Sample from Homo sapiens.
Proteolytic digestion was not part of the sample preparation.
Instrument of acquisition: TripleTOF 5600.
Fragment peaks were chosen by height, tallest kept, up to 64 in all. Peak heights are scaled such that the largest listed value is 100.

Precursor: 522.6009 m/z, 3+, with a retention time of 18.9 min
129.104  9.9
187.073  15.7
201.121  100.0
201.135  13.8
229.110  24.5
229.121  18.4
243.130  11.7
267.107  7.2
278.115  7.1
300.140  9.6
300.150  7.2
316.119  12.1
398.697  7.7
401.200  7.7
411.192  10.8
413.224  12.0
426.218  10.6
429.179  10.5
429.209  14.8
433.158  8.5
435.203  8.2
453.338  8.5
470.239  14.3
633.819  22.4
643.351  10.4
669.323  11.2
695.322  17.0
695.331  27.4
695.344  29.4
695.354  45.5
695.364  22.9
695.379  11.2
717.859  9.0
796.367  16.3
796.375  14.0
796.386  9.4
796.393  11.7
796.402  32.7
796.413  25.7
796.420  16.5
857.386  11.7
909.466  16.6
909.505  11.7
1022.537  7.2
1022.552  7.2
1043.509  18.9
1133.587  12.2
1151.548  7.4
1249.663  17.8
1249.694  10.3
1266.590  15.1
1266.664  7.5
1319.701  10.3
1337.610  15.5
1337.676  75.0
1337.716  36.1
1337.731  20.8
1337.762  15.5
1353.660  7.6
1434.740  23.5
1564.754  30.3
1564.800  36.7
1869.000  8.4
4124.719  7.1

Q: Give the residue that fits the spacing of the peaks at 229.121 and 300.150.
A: The observed gap, 71.029, agrees with the residue mass of alanine (A), 71.037.

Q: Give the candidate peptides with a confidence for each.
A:
#1 DLADELITPQGHEK	almost certain

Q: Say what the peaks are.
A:
mz,ion
201.121,a2+
1337.676,y12+
695.344,y6+
633.819,y11++
229.121,b2+
909.466,y8+
470.239,y4+
1133.587,y10-H2O+
316.119,int ADE
413.224,y3+
796.393,y7+
669.323,y12++
1319.701,y12-H2O+
129.104,y1-H2O+
398.697,y7++
1266.664,y11+
300.150,b3+
1022.552,y9+

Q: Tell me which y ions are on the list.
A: y3, y4, y6, y7, y8, y9, y11 and y12.